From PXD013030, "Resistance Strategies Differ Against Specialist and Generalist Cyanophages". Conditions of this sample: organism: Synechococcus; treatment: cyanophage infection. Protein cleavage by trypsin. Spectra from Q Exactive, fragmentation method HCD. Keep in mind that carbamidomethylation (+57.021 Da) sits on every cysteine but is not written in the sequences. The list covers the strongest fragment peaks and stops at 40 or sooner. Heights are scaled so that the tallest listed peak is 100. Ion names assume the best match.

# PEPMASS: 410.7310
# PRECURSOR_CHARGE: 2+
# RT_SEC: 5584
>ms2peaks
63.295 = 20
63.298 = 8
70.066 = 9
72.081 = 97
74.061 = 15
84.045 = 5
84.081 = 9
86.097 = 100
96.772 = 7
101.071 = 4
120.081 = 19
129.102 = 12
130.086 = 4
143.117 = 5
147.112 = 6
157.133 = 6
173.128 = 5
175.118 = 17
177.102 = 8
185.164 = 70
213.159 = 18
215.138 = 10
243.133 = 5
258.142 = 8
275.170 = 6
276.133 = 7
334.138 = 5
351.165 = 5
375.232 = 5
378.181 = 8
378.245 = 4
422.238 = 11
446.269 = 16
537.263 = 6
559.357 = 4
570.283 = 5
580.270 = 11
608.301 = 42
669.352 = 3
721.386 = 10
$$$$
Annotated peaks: y1 = 147.112 | y2 = 275.170 | y3 = 422.238 | y4 = 537.263 | y5 = 608.301 | y6 = 721.386 | b2 = 213.159 | y1-H2O = 129.102 | y1-NH3 = 130.086 | y2-NH3 = 258.142 | a2 = 185.164 | int. FQ = 276.133 | int. ADF = 334.138 | imm V = 72.081 | imm Q-NH3 = 84.045 | imm K-NH3 = 84.081 | imm L/I = 86.097 | imm Q = 101.071 | imm F = 120.081
Top hit: VLADFQK
Probability correct: 0.99
Next best: none found
Chemical formula: C38H61N9O11 | Monoisotopic mass: 819.4491 Da | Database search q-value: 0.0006 | Order not shown by the fragments: none